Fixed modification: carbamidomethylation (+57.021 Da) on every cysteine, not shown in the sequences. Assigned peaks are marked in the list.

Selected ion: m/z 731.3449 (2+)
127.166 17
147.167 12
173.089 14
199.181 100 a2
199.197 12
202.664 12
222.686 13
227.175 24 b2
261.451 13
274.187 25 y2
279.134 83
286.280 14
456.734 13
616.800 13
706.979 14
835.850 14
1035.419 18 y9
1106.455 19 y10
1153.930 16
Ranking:
  LLEASNDENSDVR, probability 0.85
Modifications: none; Error: +0.6 ppm; Explained intensity: 42%; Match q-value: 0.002; Specificity: one end was not made by the enzyme

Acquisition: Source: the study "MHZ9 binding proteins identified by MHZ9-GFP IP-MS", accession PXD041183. The sample is from Oryza sativa. The study identifies proteins that bind the rice protein MHZ9 by immunoprecipitation and mass spectrometry. Ethylene-treated etiolated seedlings expressing GFP-MHZ9 were to be compared with wild-type seedlings as negative control. Conditions of this sample: material: etiolated seedlings; treatment: ethylene; dose: 10 μL/L; time: 8 h ethylene, 2-day-old seedlings; extract: GFP-Trap immunoprecipitation. Proteins were cut into peptides with trypsin. MS used: Q Exactive.